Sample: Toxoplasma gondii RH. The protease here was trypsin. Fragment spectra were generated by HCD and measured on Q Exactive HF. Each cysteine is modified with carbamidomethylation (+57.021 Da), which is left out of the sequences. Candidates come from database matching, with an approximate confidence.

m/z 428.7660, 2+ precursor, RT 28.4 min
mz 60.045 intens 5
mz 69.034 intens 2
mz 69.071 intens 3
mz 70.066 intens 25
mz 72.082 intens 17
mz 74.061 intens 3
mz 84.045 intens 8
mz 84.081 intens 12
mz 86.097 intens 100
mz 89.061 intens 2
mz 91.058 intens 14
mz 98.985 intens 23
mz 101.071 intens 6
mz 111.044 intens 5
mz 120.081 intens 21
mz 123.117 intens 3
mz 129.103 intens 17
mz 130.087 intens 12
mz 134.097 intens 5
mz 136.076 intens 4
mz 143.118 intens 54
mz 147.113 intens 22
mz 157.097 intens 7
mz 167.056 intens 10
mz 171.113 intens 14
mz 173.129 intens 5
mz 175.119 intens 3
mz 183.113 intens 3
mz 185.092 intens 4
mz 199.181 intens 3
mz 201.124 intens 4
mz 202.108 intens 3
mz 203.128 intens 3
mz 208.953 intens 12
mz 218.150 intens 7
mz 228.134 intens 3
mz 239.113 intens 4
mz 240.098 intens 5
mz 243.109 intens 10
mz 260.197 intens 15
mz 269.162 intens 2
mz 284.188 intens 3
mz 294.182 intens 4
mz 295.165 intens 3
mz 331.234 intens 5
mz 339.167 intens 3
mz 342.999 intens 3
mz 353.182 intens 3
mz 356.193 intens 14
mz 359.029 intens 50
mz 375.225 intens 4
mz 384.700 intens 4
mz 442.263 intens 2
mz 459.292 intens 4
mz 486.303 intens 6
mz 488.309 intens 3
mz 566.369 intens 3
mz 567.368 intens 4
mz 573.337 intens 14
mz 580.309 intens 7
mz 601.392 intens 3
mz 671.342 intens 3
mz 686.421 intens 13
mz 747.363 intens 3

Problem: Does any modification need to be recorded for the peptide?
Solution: Negative.

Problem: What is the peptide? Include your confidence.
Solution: GLINQLAK
Est. probability: 99%
Competing matches: none found

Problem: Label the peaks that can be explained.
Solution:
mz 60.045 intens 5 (?)
mz 69.034 intens 2 (?)
mz 69.071 intens 3 (?)
mz 70.066 intens 25 (?)
mz 72.082 intens 17 (?)
mz 74.061 intens 3 (?)
mz 84.045 intens 8 (imm. Q-NH3)
mz 84.081 intens 12 (imm. K-NH3)
mz 86.097 intens 100 (imm. L/I)
mz 89.061 intens 2 (?)
mz 91.058 intens 14 (?)
mz 98.985 intens 23 (?)
mz 101.071 intens 6 (imm. Q)
mz 111.044 intens 5 (?)
mz 120.081 intens 21 (?)
mz 123.117 intens 3 (?)
mz 129.103 intens 17 (y1-H2O)
mz 130.087 intens 12 (y1-NH3)
mz 134.097 intens 5 (?)
mz 136.076 intens 4 (?)
mz 143.118 intens 54 (a2)
mz 147.113 intens 22 (y1)
mz 157.097 intens 7 (?)
mz 167.056 intens 10 (?)
mz 171.113 intens 14 (b2)
mz 173.129 intens 5 (?)
mz 175.119 intens 3 (?)
mz 183.113 intens 3 (?)
mz 185.092 intens 4 (?)
mz 199.181 intens 3 (?)
mz 201.124 intens 4 (y2-NH3)
mz 202.108 intens 3 (?)
mz 203.128 intens 3 (?)
mz 208.953 intens 12 (?)
mz 218.150 intens 7 (y2)
mz 228.134 intens 3 (?)
mz 239.113 intens 4 (?)
mz 240.098 intens 5 (?)
mz 243.109 intens 10 (?)
mz 260.197 intens 15 (?)
mz 269.162 intens 2 (?)
mz 284.188 intens 3 (?)
mz 294.182 intens 4 (?)
mz 295.165 intens 3 (?)
mz 331.234 intens 5 (y3)
mz 339.167 intens 3 (?)
mz 342.999 intens 3 (?)
mz 353.182 intens 3 (?)
mz 356.193 intens 14 (INQ internal)
mz 359.029 intens 50 (?)
mz 375.225 intens 4 (?)
mz 384.700 intens 4 (?)
mz 442.263 intens 2 (y4-NH3)
mz 459.292 intens 4 (y4)
mz 486.303 intens 6 (?)
mz 488.309 intens 3 (?)
mz 566.369 intens 3 (?)
mz 567.368 intens 4 (?)
mz 573.337 intens 14 (y5)
mz 580.309 intens 7 (?)
mz 601.392 intens 3 (?)
mz 671.342 intens 3 (?)
mz 686.421 intens 13 (y6)
mz 747.363 intens 3 (?)